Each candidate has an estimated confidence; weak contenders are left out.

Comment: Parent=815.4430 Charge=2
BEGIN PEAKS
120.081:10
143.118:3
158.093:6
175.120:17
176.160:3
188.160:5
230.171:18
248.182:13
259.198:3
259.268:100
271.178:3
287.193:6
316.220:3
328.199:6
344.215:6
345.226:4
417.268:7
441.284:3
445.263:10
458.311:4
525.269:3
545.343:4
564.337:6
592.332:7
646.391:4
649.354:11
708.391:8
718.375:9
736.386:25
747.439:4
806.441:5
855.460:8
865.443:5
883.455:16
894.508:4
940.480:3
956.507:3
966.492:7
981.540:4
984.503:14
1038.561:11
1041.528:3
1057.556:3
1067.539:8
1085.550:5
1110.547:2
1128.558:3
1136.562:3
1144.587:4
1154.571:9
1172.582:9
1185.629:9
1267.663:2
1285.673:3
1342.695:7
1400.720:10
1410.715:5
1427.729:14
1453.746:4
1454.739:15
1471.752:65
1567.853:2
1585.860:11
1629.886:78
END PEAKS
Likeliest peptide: [TMT6plex]-GGTFGSFTTSIGLR
Match probability: 99%
Chemical formula: C70[13C]4H117N18[15N]O22; Precursor error: -0.7 ppm; Explained intensity: 60%; Cleavages seen: 13 of 13; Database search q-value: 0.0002; Taxon: Bacillus subtilis; Measured neutral mass: 1628.871 Da
Marked peaks: 1629.886 is parent, 736.386 is b6, 230.171 is tag ion, 175.120 is y1, 883.455 is b7, 984.503 is b8, 649.354 is b5, 1038.561 is y10, 445.263 is b3, 120.081 is Imm-F, 1154.571 is b10-H2O, 718.375 is b6-H2O, 1172.582 is b10, 1185.629 is y11, 1067.539 is b9-H2O, 855.460 is a7, 708.391 is a6, 592.332 is b4, 966.492 is b8-H2O, 1342.695 is b12, 417.268 is a3, 328.199 is y3-NH3, 287.193 is b1, 344.215 is b2, 564.337 is a4, 158.093 is y1-NH3, 1085.550 is b9, 865.443 is b7-H2O, 806.441 is parent-H2O++, 545.343 is y5, 1144.587 is a10, 894.508 is y8, 646.391 is y6, 458.311 is y4, 981.540 is y9, 747.439 is y7, 345.226 is y3, 259.198 is a1, 956.507 is a8, 271.178 is y2-NH3, 1285.673 is b11, 441.284 is y4-NH3, 1057.556 is a9, 316.220 is a2, 1267.663 is b11-H2O

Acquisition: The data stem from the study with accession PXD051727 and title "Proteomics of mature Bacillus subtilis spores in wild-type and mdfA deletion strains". The origin of the sample is Bacillus subtilis PY79. Protease: trypsin. The instrument in this experiment was Orbitrap Fusion.